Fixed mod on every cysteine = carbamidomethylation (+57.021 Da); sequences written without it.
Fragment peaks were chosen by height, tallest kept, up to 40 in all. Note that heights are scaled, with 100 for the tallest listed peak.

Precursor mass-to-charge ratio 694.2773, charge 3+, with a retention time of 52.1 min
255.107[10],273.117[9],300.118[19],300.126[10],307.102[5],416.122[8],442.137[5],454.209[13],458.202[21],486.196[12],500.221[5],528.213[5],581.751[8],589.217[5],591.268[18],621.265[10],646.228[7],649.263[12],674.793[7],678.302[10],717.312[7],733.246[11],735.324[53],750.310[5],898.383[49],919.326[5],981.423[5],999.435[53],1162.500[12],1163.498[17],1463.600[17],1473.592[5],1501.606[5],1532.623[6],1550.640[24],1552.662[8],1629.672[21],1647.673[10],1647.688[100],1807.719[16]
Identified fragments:
ion	m/z
y3	454.209
y4	591.268
y5	678.302
y6	735.324
y7	898.383
y8	999.435
y8 2+	500.221
y9	1162.500
y9 2+	581.751
y10 2+	674.793
y11	1463.600
y12	1550.640
y13	1647.688
y14	1807.719
b7	733.246
b8	919.326
y6-H2O	717.312
y8-H2O	981.423
y12-H2O	1532.623
y13-H2O	1629.672
b4-H2O	416.122
PSD internal	300.118
PSDW internal	486.196
PSDWY internal	649.263
PSDWYT internal	750.310
y9 isotope	1163.498
Candidate peptides:
1. EGSCPSDWYTYGSHCFK - almost certain
Precursor mass error: +0.5 ppm
Intensity explained: 82%
Cleavages seen: 12 of 16

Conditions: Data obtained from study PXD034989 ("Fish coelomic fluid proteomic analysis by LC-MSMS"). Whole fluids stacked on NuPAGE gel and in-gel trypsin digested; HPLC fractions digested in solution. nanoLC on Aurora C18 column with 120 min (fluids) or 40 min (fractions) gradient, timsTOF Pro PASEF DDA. The protein sample was treated with trypsin for digestion. Analysis was carried out on timsTOF Pro.